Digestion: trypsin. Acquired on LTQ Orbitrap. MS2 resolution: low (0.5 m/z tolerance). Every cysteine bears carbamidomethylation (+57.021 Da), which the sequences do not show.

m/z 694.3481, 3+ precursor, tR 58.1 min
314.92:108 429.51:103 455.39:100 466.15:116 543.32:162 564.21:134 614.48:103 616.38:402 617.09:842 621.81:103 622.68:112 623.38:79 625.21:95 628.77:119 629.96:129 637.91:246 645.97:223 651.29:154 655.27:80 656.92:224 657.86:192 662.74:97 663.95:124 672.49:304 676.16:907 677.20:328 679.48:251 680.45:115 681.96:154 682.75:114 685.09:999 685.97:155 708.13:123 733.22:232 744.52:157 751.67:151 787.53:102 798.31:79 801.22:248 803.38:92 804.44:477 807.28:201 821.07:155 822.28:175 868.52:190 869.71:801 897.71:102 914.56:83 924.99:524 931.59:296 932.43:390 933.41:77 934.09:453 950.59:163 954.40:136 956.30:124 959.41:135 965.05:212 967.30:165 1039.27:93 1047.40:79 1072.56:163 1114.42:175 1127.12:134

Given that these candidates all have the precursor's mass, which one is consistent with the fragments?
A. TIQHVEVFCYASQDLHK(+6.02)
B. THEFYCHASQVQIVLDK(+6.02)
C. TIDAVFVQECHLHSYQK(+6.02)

The answer is A, TIQHVEVFCYASQDLHK(+6.02). Matched b and y ions: 16 for A, 5 for B and 3 for C.

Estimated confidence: 0.99
Explained peaks: 564.21 (y9++) | 637.91 (y10++) | 708.13 (b6+) | 733.22 (y6+) | 751.67 (y12++) | 801.22 (y13++) | 804.44 (y7+) | 807.28 (b7+) | 869.71 (y14++) | 924.99 (y15-H2O++) | 934.09 (y15++) | 954.40 (b8+) | 965.05 (b16++) | 967.30 (y8+) | 1114.42 (b9+)